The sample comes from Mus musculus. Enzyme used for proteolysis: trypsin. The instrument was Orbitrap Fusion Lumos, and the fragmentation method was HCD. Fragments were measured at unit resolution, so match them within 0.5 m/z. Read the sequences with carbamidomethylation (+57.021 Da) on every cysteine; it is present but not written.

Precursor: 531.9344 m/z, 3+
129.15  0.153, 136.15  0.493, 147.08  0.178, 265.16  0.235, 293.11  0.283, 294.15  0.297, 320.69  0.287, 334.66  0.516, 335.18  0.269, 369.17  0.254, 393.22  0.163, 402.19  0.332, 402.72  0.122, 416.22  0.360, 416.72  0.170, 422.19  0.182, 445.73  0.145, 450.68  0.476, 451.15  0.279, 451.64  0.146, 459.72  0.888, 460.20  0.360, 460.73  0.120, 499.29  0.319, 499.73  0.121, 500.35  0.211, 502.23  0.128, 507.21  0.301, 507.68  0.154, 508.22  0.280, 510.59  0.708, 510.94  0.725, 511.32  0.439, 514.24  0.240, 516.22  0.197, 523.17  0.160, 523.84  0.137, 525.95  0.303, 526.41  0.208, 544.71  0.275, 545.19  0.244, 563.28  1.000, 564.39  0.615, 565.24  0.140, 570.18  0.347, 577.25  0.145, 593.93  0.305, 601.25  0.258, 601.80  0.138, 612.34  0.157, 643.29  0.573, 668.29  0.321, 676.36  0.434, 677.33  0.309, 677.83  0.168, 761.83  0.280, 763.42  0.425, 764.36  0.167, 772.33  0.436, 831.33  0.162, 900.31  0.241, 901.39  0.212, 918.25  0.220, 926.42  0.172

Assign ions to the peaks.
y1 +K 147.08 | y3 +VM[Oxidation] 393.22 | y5 +GL 563.28 | y6 +I 676.36 | y7 +S 763.42 | y8 +Y 926.42 | b5 668.29 | b5 2+ 334.66 | b6 +Y 831.33 | b6 2+ 416.22 | b7 2+ +S 459.72 | b8 2+ +I 516.22 | b9 2+ +G 544.71 | b10 2+ +L 601.25 | b7-H2O 900.31 | y2 or b2 294.15 | precursor-H2O 3+ 525.95 | immonium Y 136.15 | y7 isotope 764.36

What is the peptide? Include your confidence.
HRDVCYSIGLVM[Oxidation]K [0.99]

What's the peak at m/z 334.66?
m/z 334.66: b5 2+, the first 5 residues (HRDVC), charge 2+.

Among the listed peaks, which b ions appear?
b5, b6, b7, b8, b9 and b10.

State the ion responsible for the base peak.
Ion y5 is the peak at m/z 563.28: the last 5 residues (GLVMK), charge 1+.